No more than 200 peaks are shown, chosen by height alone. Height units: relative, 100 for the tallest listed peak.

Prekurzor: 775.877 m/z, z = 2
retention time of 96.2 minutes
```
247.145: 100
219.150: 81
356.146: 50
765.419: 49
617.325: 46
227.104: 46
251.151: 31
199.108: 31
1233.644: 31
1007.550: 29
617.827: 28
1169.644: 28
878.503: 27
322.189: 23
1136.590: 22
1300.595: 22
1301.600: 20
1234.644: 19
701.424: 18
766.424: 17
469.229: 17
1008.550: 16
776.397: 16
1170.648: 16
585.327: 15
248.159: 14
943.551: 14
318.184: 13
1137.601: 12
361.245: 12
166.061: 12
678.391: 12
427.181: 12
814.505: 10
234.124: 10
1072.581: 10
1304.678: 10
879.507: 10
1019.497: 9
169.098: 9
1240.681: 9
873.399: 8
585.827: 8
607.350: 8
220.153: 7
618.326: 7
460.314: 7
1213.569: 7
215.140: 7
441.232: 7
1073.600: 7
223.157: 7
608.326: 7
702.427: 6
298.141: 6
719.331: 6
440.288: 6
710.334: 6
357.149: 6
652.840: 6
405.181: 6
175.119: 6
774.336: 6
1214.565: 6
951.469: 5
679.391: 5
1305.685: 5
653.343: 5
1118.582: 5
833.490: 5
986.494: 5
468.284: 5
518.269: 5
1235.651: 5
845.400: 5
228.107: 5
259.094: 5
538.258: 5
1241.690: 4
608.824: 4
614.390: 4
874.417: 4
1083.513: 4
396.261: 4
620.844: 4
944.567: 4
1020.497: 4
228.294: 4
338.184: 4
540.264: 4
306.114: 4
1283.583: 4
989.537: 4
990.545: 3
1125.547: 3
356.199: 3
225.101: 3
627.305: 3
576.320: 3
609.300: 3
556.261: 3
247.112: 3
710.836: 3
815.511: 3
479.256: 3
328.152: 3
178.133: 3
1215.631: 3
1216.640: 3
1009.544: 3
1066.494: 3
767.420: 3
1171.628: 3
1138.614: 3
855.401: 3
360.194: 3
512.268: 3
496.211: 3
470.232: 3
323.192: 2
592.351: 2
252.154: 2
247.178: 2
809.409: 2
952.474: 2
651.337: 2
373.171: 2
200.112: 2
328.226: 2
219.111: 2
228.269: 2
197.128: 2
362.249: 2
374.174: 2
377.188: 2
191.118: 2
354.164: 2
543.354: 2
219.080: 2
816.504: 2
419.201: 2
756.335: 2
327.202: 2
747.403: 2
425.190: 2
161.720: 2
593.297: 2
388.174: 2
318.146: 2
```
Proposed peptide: LHSFDNWITDFR
Conf.: 90%
Modifications: none
Explained intensity: 12%
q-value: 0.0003
Stretches of unproven order: N6-W7, T9-D10
Peak annotations: 175.119 (y1+) | 322.189 (y2+) | 538.258 (y4+) | 651.337 (y5+) | 951.469 (y7+) | 1066.494 (y8+) | 1213.569 (y9+) | 1300.595 (y10+) | 719.331 (y11++) | 251.151 (b2+) | 338.184 (b3+) | 419.201 (y3-H2O+) | 1283.583 (y10-NH3+) | 710.334 (y11-H2O++) | 223.157 (a2+) | 252.154 (b2+ M+1) | 323.192 (y2+ M+1) | 710.836 (y11-H2O++ M+1) | 952.474 (y7+ M+1) | 1214.565 (y9+ M+1) | 1301.600 (y10+ M+1)
Probable co-eluting peptide: VFAPEEISAM(+15.99)VLTK (2+, m/z 775.91): 247.145 (b2+) | 248.159 (y2+) | 318.184 (b3+) | 361.245 (y3+) | 460.314 (y4+) | 607.350 (y5+) | 765.419 (y7+) | 878.503 (y8+) | 1007.550 (y9+) | 1136.590 (y10+) | 1233.644 (y11+) | 1304.678 (y12+)

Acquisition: The sample analysed here came from Bombyx mori. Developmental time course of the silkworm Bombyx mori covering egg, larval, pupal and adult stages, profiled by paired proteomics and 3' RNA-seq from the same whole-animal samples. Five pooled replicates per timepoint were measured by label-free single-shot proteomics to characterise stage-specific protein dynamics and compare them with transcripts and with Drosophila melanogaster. Recorded for this sample: material: whole animal; time: pupa, day 3 post-pupation; stage: pupa. Protein cleavage by trypsin. Instrument: Orbitrap Exploris 480 (fragmentation by HCD).